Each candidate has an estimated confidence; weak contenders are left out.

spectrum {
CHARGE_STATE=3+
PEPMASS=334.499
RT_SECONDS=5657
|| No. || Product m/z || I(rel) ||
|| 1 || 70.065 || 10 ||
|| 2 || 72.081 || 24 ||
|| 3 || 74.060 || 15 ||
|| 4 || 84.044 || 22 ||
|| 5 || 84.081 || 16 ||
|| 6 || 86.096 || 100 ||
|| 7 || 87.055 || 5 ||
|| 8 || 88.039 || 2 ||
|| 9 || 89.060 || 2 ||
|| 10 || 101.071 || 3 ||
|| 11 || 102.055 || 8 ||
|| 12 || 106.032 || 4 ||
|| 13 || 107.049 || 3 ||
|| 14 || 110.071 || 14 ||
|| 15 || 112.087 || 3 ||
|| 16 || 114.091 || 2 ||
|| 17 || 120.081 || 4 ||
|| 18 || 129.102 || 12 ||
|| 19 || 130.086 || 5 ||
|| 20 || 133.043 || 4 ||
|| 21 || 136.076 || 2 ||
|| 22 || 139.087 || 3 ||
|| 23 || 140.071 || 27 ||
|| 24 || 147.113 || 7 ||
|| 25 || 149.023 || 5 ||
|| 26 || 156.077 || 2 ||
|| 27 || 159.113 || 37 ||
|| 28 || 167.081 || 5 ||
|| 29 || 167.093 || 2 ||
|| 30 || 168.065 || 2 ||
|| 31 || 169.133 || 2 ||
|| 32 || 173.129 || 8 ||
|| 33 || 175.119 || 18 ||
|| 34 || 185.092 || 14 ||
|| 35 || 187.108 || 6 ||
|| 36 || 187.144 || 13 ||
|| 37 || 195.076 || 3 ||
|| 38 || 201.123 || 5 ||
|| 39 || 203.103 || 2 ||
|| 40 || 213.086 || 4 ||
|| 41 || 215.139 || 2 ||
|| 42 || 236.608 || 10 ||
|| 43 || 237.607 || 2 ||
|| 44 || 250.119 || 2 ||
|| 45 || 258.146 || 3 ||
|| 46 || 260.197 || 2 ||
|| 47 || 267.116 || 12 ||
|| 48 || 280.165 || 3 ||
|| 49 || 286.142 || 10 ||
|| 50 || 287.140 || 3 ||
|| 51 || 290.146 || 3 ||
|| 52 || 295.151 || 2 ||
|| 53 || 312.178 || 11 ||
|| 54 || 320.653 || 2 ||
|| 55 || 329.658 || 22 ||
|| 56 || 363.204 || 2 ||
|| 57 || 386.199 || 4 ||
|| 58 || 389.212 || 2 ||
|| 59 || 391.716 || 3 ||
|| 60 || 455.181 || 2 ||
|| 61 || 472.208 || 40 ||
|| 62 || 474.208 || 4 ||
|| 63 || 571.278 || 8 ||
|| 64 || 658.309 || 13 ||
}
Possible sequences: {"ETLSVC[Carbamidomethyl]HR": "firm, 99%"}
Mods: carbamidomethylation on C6 | Formula: C40H68N14O14S | Calculated mass: 1000.4760 Da | Share of listed intensity explained: 69% | Cleavages seen: 6 of 7 | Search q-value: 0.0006 | Observed mass: 1000.475 Da
Labelled peaks: 175.119 y1 +R; 312.178 y2 +H; 472.208 y3 +C[Carbamidomethyl]; 236.608 y3 2+; 571.278 y4 +V; 286.142 y4 2+; 658.309 y5 +S; 329.658 y5 2+; 386.199 y6 2+ +L; 295.151 y2-NH3; 455.181 y3-NH3; 320.653 y5-H2O 2+; 213.086 b2-H2O; 102.055 a1; 203.103 a2; 159.113 internal SV-CO; 173.129 internal LS-CO; 187.108 internal SV; 187.144 internal TL-CO; 201.123 internal LS; 215.139 internal TL; 72.081 immonium V; 74.060 immonium T; 84.044 immonium E-H2O; 86.096 immonium L/I; 110.071 immonium H; 112.087 immonium R-NH3; 133.043 immonium C(cam)

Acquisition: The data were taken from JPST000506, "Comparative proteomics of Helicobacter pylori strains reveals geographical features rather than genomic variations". Conditions of this sample: organism: Helicobacter pylori. Cleavage enzyme: trypsin.